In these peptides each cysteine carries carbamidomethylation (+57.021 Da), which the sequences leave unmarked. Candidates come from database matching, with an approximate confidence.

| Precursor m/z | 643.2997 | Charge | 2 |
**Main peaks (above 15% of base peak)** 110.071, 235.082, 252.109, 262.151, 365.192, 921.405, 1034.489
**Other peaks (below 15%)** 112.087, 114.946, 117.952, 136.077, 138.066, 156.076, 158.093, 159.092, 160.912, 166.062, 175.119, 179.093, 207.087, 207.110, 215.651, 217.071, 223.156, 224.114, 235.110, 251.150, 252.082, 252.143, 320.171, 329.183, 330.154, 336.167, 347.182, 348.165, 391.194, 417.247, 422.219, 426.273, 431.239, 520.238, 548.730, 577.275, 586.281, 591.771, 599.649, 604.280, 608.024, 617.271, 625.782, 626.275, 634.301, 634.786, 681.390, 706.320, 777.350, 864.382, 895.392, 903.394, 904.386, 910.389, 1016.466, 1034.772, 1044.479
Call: NHLGSAWEQ[Deamidated]SR (99%)
PTMs: deamidation on Q9
Elemental formula: C54H80N18O19
Precursor error: +0.1 ppm
Share of listed intensity explained: 81%
Bond coverage: 10 of 10
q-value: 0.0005
From protein: Filaggrin (FLG, P20930)
Position in protein: 1941-1951
Protein's organism: Homo sapiens
Residues the ladder does not order: none
Labelled peaks: 110.071 (immonium H), 112.087 (immonium R-NH3), 158.093 (y1-NH3), 159.092 (immonium W), 175.119 (y1), 223.156 (internal-HL-CO), 224.114 (a2), 235.082 (b2-NH3), 251.150 (internal-HL), 252.109 (b2), 262.151 (y2), 329.183 (internal-LGSA), 347.182 (b3-H2O), 348.165 (b3-NH3), 365.192 (b3), 391.194 (y3), 422.219 (b4), 520.238 (y4), 577.275 (y10-H2O²⁺), 586.281 (y10²⁺), 634.786 (p-NH3²⁺), 706.320 (y5), 777.350 (y6), 864.382 (y7), 903.394 (y8-H2O), 904.386 (y8-NH3), 921.405 (y8), 1034.489 (y9)

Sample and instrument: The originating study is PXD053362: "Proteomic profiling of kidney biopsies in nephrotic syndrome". Sample species: Homo sapiens. Recorded for this sample: material: laser-microdissected kidney biopsy tissue (FFPE); clinical group: idiopathic nephrotic syndrome. Protease used: trypsin. Mass spectrometer Orbitrap Exploris 480, fragmentation HCD.